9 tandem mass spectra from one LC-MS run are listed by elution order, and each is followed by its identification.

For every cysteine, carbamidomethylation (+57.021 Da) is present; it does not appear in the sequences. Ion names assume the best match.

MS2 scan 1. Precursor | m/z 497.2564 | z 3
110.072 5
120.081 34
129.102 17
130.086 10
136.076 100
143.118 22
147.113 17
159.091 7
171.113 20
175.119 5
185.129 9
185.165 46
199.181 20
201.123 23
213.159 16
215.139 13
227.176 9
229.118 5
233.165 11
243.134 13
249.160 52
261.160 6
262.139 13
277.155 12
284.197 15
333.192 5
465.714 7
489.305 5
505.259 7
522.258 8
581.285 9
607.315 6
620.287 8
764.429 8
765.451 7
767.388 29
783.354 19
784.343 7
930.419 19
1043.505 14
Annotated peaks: {"y1 +K": 147.113, "y2 +D": 262.139, "y4 +KD": 505.259, "y5 +D": 620.287, "y6 +Y": 783.354, "y7 +F": 930.419, "y7++": 465.714, "y8 +L": 1043.505, "y8++": 522.258, "y10++ +AV": 607.315, "b2 +YL": 277.155, "y1-H2O": 129.102, "y1-NH3": 130.086, "a2": 249.160, "int. AV-CO": 143.118, "int. AV": 171.113, "int. LA": 185.129, "int. VL-CO": 185.165, "int. VL": 213.159, "int. LF-CO": 233.165, "int. LF": 261.160, "int. LAV": 284.197, "immonium F": 120.081, "immonium Y": 136.076}
Best hit: YLAVLFYDKDDK (high, 99%)
Modifications: none | Explained intensity: 74% | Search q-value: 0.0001 | Neutral mass: 1488.747 Da

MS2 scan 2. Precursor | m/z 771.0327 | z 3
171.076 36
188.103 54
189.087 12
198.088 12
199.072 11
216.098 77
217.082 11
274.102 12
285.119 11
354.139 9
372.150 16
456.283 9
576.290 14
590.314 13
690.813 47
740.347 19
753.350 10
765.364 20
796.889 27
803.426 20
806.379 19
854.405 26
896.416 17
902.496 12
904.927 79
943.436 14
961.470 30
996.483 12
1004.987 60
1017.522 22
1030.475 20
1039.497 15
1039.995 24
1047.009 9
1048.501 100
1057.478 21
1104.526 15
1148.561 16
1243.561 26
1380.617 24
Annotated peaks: {"y4": 576.290, "y6 +TE": 806.379, "y7 +H": 943.436, "y8 +N": 1057.478, "y9 +W": 1243.561, "y10 +H": 1380.617, "y10++": 690.813, "y11++ +V": 740.347, "y12++ +L": 796.889, "y13++ +D": 854.405, "y14++ +T": 904.927, "y15++ +L": 961.470, "y16++ +S": 1004.987, "y17++ +S": 1048.501, "b2 +NT": 216.098, "y14-NH3++": 896.416, "y17-H2O++": 1039.497, "y17-NH3++": 1039.995, "b2-H2O": 198.088, "b2-NH3": 199.072, "b3-H2O": 285.119, "b4-H2O": 372.150, "a2": 188.103, "prec-NH3+++": 765.364, "int. TS-H2O": 171.076, "int. TS": 189.087, "int. TD": 217.082}
Best hit: NTSSLTDLVHWNHTETWNR (high, 99%)
Modifications: none | Explained intensity: 82% | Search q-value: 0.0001 | Neutral mass: 2310.076 Da

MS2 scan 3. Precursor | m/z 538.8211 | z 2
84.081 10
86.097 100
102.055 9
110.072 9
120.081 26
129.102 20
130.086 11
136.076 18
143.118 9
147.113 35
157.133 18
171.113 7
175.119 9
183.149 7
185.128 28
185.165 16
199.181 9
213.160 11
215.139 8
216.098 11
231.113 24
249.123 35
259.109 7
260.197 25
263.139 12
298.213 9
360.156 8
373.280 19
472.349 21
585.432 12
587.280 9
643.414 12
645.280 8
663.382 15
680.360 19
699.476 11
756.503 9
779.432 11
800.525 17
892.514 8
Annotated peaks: {"y1 +K": 147.113, "y6": 680.360, "y7 +V": 779.432, "y8 +L": 892.514, "b2 +LA": 185.128, "b3 +L": 298.213, "y1-H2O": 129.102, "y1-NH3": 130.086, "a2": 157.133, "immonium K-NH3": 84.081, "immonium L/I": 86.097, "immonium F": 120.081}
Best hit: LALVTADFVK (fairly high, 90%)
Modifications: none | Explained intensity: 44% | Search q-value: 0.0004 | Neutral mass: 1075.628 Da

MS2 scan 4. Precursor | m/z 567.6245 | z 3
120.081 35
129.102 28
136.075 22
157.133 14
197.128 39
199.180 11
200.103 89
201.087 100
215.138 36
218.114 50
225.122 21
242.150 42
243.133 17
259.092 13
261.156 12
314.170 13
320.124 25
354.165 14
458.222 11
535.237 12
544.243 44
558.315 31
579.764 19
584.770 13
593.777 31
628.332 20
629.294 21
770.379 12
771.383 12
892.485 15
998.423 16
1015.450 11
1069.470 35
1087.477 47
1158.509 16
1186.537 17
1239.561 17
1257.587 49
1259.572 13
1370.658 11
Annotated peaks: {"y2 +QA": 218.114, "b2 +EL": 243.133, "b9": 1087.477, "b9++": 544.243, "b10 +V": 1186.537, "b10++": 593.777, "b11 +A": 1257.587, "b11++": 629.294, "b12 +I": 1370.658, "y2-H2O": 200.103, "y2-NH3": 201.087, "y3-NH3": 314.170, "b2-H2O": 225.122, "b3-H2O": 354.165, "b8-H2O": 998.423, "b9-H2O": 1069.470, "b9-H2O++": 535.237, "b10-H2O++": 584.770, "b11-H2O": 1239.561, "a2": 215.138, "int. IQ": 242.150, "int. EE": 259.092, "int. KEEA": 458.222}
Best hit: ELEEEKEEAVAIIQA (fairly high, 90%)
Modifications: none | Explained intensity: 68% | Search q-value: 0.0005 | Neutral mass: 1699.852 Da

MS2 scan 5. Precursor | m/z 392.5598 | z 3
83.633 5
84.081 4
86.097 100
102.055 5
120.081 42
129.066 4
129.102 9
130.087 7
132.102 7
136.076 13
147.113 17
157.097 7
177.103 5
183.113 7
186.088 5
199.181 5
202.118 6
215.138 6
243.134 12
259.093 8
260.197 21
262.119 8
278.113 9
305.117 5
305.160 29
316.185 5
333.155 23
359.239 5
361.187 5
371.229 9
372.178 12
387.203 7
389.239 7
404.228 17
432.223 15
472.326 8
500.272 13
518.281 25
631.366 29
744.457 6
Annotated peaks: {"y1 +K": 147.113, "y2 +L": 260.197, "y3 +E": 389.239, "y4 +E": 518.281, "y5 +L": 631.366, "y5++": 316.185, "y6 +L": 744.457, "b2 +AG": 129.066, "b3 +G": 186.088, "b4 +F": 333.155, "b5 +V": 432.223, "y1-H2O": 129.102, "y1-NH3": 130.087, "y3-H2O": 371.229, "y4-H2O": 500.272, "a4": 305.160, "a5": 404.228, "int. LE-CO": 215.138, "int. LE": 243.134, "int. EE": 259.093, "int. GGF": 262.119, "int. GGFV": 361.187, "int. LEE": 372.178, "immonium K-NH3": 84.081, "immonium L/I": 86.097, "immonium E": 102.055, "immonium F": 120.081}
Best hit: AGGFVLLEELK (high, 99%)
Modifications: none | Explained intensity: 83% | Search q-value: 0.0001 | Neutral mass: 1174.658 Da

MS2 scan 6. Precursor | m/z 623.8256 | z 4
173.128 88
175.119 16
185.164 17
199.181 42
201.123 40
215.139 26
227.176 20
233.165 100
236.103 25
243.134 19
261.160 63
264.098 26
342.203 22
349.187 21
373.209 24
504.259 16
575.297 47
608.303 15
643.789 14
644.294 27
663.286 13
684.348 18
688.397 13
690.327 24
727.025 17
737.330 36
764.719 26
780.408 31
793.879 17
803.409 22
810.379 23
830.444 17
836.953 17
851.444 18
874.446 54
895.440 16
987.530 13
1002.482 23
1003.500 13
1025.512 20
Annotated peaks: {"y1 +R": 175.119, "y14++": 780.408, "y15++ +L": 836.953, "y18++ +DDF": 1025.512, "y19+++ +E": 727.025, "y20+++ +L": 764.719, "b2 +SL": 201.123, "a2": 173.128}
Best hit: SLLEDDFLGKGEGPDKLENFLR (fairly high, 90%)
Modifications: none | Explained intensity: 23% | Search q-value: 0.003 | Neutral mass: 2491.273 Da

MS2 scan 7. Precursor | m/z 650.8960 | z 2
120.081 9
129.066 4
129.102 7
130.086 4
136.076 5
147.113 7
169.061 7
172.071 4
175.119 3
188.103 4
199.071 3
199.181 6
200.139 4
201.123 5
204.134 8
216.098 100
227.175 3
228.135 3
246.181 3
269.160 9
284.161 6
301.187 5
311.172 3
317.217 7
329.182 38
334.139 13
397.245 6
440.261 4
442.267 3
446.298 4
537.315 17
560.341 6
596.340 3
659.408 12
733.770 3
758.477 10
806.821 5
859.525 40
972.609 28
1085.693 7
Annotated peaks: {"y1 +K": 147.113, "y2 +V": 246.181, "y4 +SL": 446.298, "y5 +N": 560.341, "y6 +V": 659.408, "y7 +V": 758.477, "y8 +T": 859.525, "y9 +I": 972.609, "y10 +I": 1085.693, "b2 +TN": 216.098, "b3 +I": 329.182, "b4 +I": 442.267, "y1-H2O": 129.102, "y1-NH3": 130.086, "b2-NH3": 199.071, "b3-H2O": 311.172, "a2": 188.103, "a3": 301.187, "int. II-CO": 199.181, "int. NI-CO": 200.139, "int. TV": 201.123, "int. II": 227.175, "int. NI": 228.135}
Best hit: TNIITVVNSLVK (high, 99%)
Modifications: none | Explained intensity: 73% | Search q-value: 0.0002 | Neutral mass: 1299.777 Da

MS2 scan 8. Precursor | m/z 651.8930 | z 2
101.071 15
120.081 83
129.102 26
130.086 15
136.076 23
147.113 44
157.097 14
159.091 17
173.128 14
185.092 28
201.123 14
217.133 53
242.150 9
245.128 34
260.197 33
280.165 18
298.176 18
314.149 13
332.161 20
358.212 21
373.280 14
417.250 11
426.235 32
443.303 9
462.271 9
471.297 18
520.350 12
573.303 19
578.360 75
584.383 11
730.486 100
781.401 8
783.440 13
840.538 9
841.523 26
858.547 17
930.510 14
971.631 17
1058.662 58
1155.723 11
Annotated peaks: {"y1 +K": 147.113, "y2 +L": 260.197, "y3 +I": 373.280, "y4 +F": 520.350, "y6 +PL": 730.486, "y7 +Q": 858.547, "y8 +L": 971.631, "y9 +S": 1058.662, "y10 +P": 1155.723, "y10++": 578.360, "b2 +FP": 245.128, "b3 +S": 332.161, "b5 +LQ": 573.303, "b7 +PL": 783.440, "b8 +F": 930.510, "y1-H2O": 129.102, "y1-NH3": 130.086, "y7-NH3": 841.523, "b3-H2O": 314.149, "a2": 217.133, "int. PS-CO": 157.097, "int. SL-CO": 173.128, "int. PS": 185.092, "int. SL": 201.123, "int. LQ": 242.150, "int. PSL-H2O": 280.165, "int. PSL": 298.176, "int. PLF": 358.212, "int. PSLQ": 426.235, "int. PLFI": 471.297, "int. PLFIL": 584.383, "immonium Q": 101.071, "immonium F": 120.081}
Best hit: FPSLQPLFILK (high, 99%)
Modifications: none | Explained intensity: 91% | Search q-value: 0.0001 | Neutral mass: 1301.771 Da

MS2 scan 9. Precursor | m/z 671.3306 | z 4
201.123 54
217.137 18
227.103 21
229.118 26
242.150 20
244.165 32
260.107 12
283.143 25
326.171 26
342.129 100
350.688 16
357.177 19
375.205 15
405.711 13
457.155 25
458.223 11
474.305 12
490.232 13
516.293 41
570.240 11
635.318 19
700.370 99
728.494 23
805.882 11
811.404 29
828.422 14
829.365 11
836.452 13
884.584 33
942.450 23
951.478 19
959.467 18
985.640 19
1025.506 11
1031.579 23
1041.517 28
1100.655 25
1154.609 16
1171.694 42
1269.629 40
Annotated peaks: {"y2 +PK": 244.165, "y3 +M": 375.205, "y4 +D": 490.232, "y6 +PI": 700.370, "y6++": 350.688, "y7 +Q": 828.422, "y8 +M": 959.467, "b7": 829.365, "b8 +L": 942.450, "b9 +V": 1041.517, "b10 +L": 1154.609, "b11 +D": 1269.629, "b11++": 635.318, "b14++ +PED": 805.882, "y7-NH3": 811.404, "y7-H2O++": 405.711, "a2": 217.137, "int. LD-CO": 201.123, "int. PE": 227.103, "int. LD": 229.118, "int. MQ": 260.107, "int. LDP": 326.171, "int. DPE": 342.129, "int. DPED": 457.155}
Best hit: IMDQHFGLVLDPEDLMQPIDMPK (high, 99%)
Modifications: none | Explained intensity: 66% | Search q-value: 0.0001 | Neutral mass: 2681.293 Da
Another precursor seems to contribute: GIADTGVLELLLK (2+, m/z 671.40): b3 242.150, b4 357.177, b5 458.223, y6 728.494, y8 884.584, y10 1100.655, y11 1171.694

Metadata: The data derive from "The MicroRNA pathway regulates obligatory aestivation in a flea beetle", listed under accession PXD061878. The sample material stems from Psylliodes chrysocephalus. Whole bodies of four females pooled, urea/thiourea extraction, chloroform/methanol precipitation, trypsin digestion in RapiGest, C18 StageTip cleanup; nano-LC reversed phase on Q Exactive HF, data-dependent top-10 HCD, label-free quantification in MaxQuant. Sample conditions: material: whole body, adult females (pool of 4). The peptides come from proteins digested with trypsin. Fragmentation type: HCD.